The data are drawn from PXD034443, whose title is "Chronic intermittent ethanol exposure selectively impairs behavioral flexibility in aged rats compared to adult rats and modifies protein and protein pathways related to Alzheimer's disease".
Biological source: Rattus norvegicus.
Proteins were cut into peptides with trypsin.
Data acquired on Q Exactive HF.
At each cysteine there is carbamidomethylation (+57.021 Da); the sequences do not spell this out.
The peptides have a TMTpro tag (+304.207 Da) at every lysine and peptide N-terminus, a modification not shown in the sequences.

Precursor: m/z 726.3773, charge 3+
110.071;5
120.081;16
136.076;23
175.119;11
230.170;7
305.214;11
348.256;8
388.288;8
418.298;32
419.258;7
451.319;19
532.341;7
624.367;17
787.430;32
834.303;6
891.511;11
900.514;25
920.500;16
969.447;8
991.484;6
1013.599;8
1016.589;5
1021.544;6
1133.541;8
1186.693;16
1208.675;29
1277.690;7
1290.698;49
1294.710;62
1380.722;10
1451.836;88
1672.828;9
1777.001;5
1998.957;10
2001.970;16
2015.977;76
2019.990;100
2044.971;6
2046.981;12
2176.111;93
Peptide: AEYEGDGIPTVFVAVAGR + a sodium ion in place of a proton (+21.982 Da) (site open)
Probability correct: 40%
Fragment matches: 175.119 y1, 1016.589 y10, 1186.693 y12, 1380.722 y14, 1672.828 y16, 348.256 a1, 120.081 F immonium, 136.076 Y immonium, 305.214 intact tag